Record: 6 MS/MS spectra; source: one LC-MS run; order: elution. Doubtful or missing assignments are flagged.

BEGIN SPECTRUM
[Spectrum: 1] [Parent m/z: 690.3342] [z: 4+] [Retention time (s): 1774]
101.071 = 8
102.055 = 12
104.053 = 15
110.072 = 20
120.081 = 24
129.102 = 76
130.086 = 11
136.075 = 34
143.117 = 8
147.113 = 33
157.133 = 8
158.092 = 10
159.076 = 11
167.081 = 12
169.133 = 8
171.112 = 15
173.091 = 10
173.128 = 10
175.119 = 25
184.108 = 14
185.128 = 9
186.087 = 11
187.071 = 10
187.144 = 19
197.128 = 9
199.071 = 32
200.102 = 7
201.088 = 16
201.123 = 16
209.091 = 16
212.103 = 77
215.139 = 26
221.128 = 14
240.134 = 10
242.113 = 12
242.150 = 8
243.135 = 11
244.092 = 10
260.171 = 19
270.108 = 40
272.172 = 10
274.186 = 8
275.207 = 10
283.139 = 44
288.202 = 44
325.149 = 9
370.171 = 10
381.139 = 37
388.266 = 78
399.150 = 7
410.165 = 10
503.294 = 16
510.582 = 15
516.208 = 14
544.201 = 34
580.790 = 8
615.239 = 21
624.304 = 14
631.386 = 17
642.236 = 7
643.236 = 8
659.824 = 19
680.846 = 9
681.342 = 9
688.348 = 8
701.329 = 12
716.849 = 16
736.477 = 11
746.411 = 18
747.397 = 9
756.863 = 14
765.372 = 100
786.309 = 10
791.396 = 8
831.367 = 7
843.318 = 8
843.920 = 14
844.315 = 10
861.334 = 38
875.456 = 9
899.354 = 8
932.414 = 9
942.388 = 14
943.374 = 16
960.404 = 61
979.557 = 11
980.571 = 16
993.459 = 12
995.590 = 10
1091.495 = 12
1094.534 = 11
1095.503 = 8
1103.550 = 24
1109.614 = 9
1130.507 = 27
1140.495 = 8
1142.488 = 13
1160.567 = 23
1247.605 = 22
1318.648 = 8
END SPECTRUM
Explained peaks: y1 = 147.11, y3 = 388.27, y4 = 503.29, y5 = 631.39, y6 = 746.41, y7 = 875.46, y9 = 1103.55, y10 = 1160.57, y10²⁺ = 580.79, y11 = 1247.61, y11²⁺ = 624.30, y12 = 1318.65, y12²⁺ = 659.82, y13²⁺ = 716.85, y14²⁺ = 765.37, y14³⁺ = 510.58, b4 = 399.15, b9 = 861.33, b10 = 960.40, b12 = 1130.51, y1-H2O = 129.10, y1-NH3 = 130.09, y14-NH3²⁺ = 756.86, b2-H2O = 209.09, b4-H2O = 381.14, b5-H2O = 544.20, b6-H2O = 615.24, b8-H2O = 786.31, b9-H2O = 843.32, b9-NH3 = 844.32, b10-H2O = 942.39, b10-NH3 = 943.37, a1 = 102.06, a10 = 932.41, int. LG-CO = 143.12, int. AN-CO = 158.09, int. AS = 159.08, int. VP-CO = 169.13, int. LG = 171.11, int. PN-CO = 184.11, int. AN = 186.09, int. DA = 187.07, int. VP = 197.13, int. PN = 212.10, int. SGP = 242.11, int. PGD = 270.11, int. PNA = 283.14, int. PNAS = 370.17, Imm-M = 104.05, Imm-Y = 136.08
Candidate: EPGDYANGGVLGVPNASGPMEDKDAR(me)K (prob. 0.80) / EPGDYANGGVLGVPNASGPMEDKD(me)ARK (prob. 0.05)

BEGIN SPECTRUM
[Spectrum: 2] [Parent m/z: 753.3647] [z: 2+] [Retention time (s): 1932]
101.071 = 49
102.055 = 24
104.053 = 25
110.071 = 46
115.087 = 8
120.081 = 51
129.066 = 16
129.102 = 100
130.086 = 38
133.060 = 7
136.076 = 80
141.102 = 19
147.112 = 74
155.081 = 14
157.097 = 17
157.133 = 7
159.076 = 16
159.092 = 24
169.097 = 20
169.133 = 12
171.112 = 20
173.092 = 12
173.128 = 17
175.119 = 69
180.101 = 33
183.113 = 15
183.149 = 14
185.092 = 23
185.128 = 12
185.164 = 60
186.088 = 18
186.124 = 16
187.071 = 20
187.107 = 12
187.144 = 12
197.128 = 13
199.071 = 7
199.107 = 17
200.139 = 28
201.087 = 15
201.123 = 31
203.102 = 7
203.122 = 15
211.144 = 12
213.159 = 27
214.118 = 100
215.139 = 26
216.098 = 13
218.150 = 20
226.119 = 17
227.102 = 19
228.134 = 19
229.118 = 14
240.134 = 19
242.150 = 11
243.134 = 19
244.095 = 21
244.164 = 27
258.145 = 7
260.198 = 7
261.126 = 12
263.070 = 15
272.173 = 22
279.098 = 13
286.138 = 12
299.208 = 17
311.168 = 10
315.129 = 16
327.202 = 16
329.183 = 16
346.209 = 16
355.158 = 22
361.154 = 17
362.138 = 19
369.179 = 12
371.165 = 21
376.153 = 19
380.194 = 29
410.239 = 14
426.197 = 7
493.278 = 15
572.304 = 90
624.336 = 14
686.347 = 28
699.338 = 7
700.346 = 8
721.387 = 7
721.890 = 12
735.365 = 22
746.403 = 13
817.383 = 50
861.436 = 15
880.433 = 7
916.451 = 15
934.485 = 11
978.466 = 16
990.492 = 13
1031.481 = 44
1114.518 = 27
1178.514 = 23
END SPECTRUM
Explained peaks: y1 = 147.11, y2 = 218.15, y3 = 346.21, y5 = 572.30, y6 = 686.35, y7 = 817.38, y8 = 916.45, y9 = 1031.48, y10 = 1178.51, b3 = 214.12, b4 = 327.20, y1-H2O = 129.10, y1-NH3 = 130.09, y2-H2O = 200.14, y2-NH3 = 201.12, y3-NH3 = 329.18, y10-CH4SO = 1114.52, b5-CH4SO = 410.24, b7-CH4SO = 624.34, a3 = 186.12, a4 = 299.21, int. PEQ = 355.16, int. M(ox)DV = 362.14, int. IM(ox)D = 376.15, int. PEQA = 426.20, Imm-Q = 101.07, Imm-E = 102.06, Imm-M = 104.05
Candidate: GGVIM(ox)DVMNPEQAK as its M+1 isotope (prob. 0.99)
Calculated mass: 1503.7062 Da

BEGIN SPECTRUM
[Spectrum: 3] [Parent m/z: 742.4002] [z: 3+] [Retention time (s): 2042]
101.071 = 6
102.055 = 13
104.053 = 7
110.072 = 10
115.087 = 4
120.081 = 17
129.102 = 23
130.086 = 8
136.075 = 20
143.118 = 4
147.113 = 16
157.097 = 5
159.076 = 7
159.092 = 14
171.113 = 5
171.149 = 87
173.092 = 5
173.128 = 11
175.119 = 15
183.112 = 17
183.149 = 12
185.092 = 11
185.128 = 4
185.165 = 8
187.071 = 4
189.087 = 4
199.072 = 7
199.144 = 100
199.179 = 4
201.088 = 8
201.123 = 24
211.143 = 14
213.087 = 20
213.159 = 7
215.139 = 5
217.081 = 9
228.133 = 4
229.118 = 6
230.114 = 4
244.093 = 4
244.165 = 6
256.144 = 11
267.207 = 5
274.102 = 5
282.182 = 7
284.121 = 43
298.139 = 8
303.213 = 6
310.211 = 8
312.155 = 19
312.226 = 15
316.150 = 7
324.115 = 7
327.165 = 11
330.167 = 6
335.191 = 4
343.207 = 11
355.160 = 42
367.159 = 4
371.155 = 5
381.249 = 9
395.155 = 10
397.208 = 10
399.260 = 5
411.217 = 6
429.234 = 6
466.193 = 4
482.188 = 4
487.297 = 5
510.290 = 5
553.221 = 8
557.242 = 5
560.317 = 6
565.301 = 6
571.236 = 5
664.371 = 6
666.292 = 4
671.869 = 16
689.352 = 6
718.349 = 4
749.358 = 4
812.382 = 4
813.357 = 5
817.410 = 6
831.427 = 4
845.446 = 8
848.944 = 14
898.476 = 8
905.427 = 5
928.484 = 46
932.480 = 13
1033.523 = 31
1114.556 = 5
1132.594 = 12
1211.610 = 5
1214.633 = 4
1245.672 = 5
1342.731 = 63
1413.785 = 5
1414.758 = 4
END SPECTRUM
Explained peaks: y1 = 147.11, y2 = 303.21, y4 = 560.32, y5 = 689.35, y7 = 845.45, y8 = 932.48, y9 = 1033.52, y10 = 1132.59, y11 = 1245.67, y12 = 1342.73, y12²⁺ = 671.87, y16²⁺ = 848.94, b2 = 199.14, b3 = 312.23, b4 = 399.26, y1-H2O = 129.10, y1-NH3 = 130.09, b4-H2O = 381.25, b5-H2O = 510.29, a2 = 171.15, int. APL = 282.18, int. PDA = 284.12, int. PLV = 310.21, int. LSE-H2O = 312.16, int. LSE = 330.17, int. PDAA = 355.16, int. VLSE = 429.23, int. PDAAPL = 565.30, Imm-Q = 101.07, Imm-E = 102.06
Candidate: VVLSEPDAAPLVTSGVEQERK as its M+1 isotope (prob. 0.99)
Calculated mass: 2223.1747 Da; Protein: Tryptophan synthase beta chain-like PALP domain-containing protein (PCOR1329_LOCUS64410, A0ABN9W677)

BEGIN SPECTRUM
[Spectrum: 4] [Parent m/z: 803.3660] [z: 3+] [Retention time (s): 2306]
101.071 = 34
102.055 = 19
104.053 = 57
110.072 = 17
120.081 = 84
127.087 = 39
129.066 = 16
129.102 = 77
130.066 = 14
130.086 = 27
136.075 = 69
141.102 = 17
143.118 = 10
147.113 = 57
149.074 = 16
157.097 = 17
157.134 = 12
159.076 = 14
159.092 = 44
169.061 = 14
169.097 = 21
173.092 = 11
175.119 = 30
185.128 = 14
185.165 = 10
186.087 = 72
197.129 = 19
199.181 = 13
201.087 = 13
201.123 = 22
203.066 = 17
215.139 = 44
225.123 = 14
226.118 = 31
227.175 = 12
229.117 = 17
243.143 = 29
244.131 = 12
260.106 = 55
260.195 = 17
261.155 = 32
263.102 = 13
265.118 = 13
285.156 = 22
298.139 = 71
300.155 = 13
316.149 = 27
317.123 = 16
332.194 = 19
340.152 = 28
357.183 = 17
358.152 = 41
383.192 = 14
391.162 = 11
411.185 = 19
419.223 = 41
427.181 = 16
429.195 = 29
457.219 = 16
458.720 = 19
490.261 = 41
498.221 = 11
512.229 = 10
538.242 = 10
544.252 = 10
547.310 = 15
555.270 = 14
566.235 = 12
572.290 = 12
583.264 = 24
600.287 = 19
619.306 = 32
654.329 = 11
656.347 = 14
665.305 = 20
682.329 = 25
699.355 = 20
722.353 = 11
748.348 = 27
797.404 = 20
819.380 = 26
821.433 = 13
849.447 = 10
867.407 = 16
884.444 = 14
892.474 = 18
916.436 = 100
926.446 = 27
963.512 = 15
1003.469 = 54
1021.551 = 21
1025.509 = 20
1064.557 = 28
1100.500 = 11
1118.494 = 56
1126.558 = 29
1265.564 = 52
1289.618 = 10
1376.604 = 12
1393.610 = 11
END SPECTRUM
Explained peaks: y1 = 147.11, y2 = 261.16, y3 = 332.19, y4 = 419.22, y5 = 490.26, y6 = 619.31, y7 = 748.35, y8 = 819.38, y9 = 916.44, y9²⁺ = 458.72, y10 = 1003.47, y11 = 1118.49, y12 = 1265.56, y13 = 1393.61, b2 = 243.14, b3 = 357.18, b5 = 600.29, b6 = 699.36, b8 = 884.44, y1-H2O = 129.10, y1-NH3 = 130.09, y2-NH3 = 244.13, y13-NH3 = 1376.60, b2-NH3 = 226.12, b5-NH3 = 583.26, b6-NH3 = 682.33, b8-NH3 = 867.41, a5 = 572.29, int. PA-CO = 141.10, int. VG = 157.10, int. AS = 159.08, int. PA = 169.10, int. AE-CO = 173.09, int. GQ = 186.09, int. AE = 201.09, int. DS = 203.07, int. QM = 260.11, int. FD = 263.10, int. VGQ = 285.16, int. PAE = 298.14, int. NGW = 358.15, int. QFD = 391.16, int. PAEE = 427.18, int. NGWV = 457.22, int. PAEEA = 498.22, Imm-Q = 101.07, Imm-E = 102.06, Imm-M = 104.05, Imm-F = 120.08, Imm-W = 159.09
Candidate: AK(carb)NGWVGQMQFDSPAEEASANK (prob. 0.80) / (carb)-AKNGWVGQMQFDSPAEEASANK (prob. 0.10)
Protein: PS II complex 12 kDa extrinsic protein (PCOR1329_LOCUS85511, A0ABN9YKF7)

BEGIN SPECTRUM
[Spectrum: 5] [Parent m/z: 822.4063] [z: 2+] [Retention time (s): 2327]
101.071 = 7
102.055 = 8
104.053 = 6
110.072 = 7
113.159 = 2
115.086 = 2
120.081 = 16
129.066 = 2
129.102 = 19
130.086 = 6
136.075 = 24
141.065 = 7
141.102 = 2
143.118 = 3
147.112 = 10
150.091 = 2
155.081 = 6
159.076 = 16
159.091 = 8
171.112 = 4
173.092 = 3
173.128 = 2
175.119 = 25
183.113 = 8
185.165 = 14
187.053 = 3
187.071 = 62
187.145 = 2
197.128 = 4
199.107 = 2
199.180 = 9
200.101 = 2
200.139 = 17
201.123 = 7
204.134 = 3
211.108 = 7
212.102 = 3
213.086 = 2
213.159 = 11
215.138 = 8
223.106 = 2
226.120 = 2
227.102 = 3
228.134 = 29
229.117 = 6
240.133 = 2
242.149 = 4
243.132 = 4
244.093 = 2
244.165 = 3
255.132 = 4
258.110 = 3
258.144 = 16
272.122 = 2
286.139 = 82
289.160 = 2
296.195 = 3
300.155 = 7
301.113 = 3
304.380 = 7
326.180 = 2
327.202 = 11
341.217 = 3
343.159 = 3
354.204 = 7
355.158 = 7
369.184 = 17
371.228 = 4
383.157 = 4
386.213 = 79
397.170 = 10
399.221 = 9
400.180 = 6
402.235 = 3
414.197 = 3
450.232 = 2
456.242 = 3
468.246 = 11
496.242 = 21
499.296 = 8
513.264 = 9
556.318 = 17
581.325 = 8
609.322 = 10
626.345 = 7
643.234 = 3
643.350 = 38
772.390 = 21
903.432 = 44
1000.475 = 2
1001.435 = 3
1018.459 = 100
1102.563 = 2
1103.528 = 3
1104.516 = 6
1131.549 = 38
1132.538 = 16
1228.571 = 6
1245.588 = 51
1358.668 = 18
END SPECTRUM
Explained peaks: -
Candidate: unknown

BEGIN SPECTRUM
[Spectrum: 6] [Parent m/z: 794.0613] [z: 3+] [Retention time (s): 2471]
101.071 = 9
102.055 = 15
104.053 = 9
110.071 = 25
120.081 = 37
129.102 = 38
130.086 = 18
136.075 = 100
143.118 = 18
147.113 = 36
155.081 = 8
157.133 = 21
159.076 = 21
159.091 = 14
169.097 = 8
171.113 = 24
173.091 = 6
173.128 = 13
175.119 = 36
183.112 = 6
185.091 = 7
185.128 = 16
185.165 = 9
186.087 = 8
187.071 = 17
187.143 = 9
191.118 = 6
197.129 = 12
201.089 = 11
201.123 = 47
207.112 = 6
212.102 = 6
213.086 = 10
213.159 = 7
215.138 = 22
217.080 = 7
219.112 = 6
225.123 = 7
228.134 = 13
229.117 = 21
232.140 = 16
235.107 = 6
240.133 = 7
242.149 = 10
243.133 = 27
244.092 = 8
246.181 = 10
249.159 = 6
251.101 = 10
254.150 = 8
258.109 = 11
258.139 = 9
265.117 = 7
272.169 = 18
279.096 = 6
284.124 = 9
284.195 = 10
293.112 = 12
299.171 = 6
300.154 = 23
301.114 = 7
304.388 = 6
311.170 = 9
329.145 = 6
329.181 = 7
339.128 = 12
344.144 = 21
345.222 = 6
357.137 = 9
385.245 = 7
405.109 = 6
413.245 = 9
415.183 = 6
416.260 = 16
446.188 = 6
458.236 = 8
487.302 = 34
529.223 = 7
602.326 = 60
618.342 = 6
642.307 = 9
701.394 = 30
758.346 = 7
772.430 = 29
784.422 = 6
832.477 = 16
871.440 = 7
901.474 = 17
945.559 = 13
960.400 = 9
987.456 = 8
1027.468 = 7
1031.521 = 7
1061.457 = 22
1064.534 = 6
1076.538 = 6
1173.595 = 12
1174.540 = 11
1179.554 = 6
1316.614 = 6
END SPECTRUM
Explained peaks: y1 = 175.12, y2 = 232.14, y3 = 345.22, y4 = 416.26, y5 = 487.30, y6 = 602.33, y7 = 701.39, y8 = 772.43, y9 = 901.47, y10 = 1064.53, y11 = 1179.55, b2 = 185.13, b3 = 242.15, b4 = 329.18, b10 = 871.44, b4-H2O = 311.17, a2 = 157.13, int. AAD = 258.11, int. IDA = 300.15, int. EAVN(deam) = 415.18, Imm-E = 102.06, Imm-Y = 136.08
Candidate: AIGSIDASGVTSAADYEAVN(deam)AALGR (prob. 0.99)
Calculated mass: 2379.1554 Da; Protein: Peridinin-chlorophyll a-binding protein (PCP, A0A2U8YM09)

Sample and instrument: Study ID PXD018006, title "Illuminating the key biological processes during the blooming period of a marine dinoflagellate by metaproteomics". Species: Prorocentrum donghaiense. Metaproteomic comparison of field-collected cells of the bloom-forming marine dinoflagellate Prorocentrum donghaiense at non-bloom, mid-bloom and late-bloom stages, asking how high biomass growth is sustained under low CO2 and inorganic nutrients. The deposited runs appear to be high-pH fractions of peptide samples. Sample conditions: material: cells (field phytoplankton); setting: coastal sea, dinoflagellate bloom area; extract: tryptic peptides, high-pH reversed-phase fraction. Digestion enzyme: trypsin. Run on Q Exactive HF, fragmented with HCD.